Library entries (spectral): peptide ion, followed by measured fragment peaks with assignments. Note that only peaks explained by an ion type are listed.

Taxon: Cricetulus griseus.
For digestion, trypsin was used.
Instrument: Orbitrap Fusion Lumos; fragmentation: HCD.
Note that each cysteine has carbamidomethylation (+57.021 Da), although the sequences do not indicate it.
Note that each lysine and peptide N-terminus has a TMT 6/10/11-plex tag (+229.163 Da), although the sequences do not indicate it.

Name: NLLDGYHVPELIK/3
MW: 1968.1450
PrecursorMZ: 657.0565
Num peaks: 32
136.076 16 imm Y
199.108 8 internal PE-CO
209.140 5 internal HV-CO
227.103 17 internal PE
230.170 24 intact tag
237.135 3 internal HV
273.135 3 internal YH-CO
301.130 2 internal YH
340.187 12 internal PEL
344.214 8 b1
358.152 3 internal GYH
376.276 50 y1
414.773 2 y5^2
429.302 5 a2
453.271 1 internal PELI
457.297 17 b2
489.360 33 y2
521.781 11 b7^2
570.382 12 b3
602.444 25 y3
685.408 36 b4
713.476 2 y4-H2O
731.487 12 y4
742.430 65 b5
810.529 2 y5-H2O
828.539 84 y5
877.498 59 a6
887.482 1 b6-H2O
905.493 100 b6
927.608 5 y6
1014.557 5 a7
1042.552 9 b7
Estimated probability: 99%